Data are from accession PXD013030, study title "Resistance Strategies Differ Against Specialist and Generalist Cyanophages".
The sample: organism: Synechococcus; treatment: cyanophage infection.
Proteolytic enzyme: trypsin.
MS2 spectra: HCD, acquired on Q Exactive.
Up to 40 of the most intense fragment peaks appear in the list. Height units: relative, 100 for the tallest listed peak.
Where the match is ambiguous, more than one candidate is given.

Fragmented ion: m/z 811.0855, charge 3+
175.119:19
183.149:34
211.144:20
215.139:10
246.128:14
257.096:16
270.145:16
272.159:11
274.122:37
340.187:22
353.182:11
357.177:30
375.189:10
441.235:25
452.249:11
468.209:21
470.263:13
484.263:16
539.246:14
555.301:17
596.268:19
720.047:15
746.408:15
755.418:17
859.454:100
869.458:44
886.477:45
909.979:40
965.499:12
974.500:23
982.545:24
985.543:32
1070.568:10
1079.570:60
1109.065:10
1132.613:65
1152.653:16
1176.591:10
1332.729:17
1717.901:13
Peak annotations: 175.119 y_1 | 183.149 int(PI-CO) | 211.144 int(PI) | 246.128 a_2 | 272.159 int(SLA) | 274.122 b_2 | 340.187 int(PIE) | 441.235 int(PIET) | 484.263 b_4 | 555.301 y_5 | 720.047 y_21^3+ | 746.408 y_15^2+ | 755.418 y_7 | 859.454 y_17^2+ | 869.458 y_8 | 909.979 y_18^2+ | 974.500 y_19^2+ | 982.545 y_9 | 1070.568 y_21-H2O^2+ | 1079.570 y_21^2+ | 1152.653 y_11 | 1717.901 y_17
Proposed peptide: LC(cam)PIETPEGPNAGLINSLATHAR - 99%
Modifications: carbamidomethylation on C2; Theoretical neutral mass: 2430.2325 Da; Precursor mass error: +0.9 ppm; Explained intensity: 62%; Residues whose order the peaks leave open: L1-C2, P3-I4, P7-E8, G9-A12, G13-L14, S17-L18, A19-A22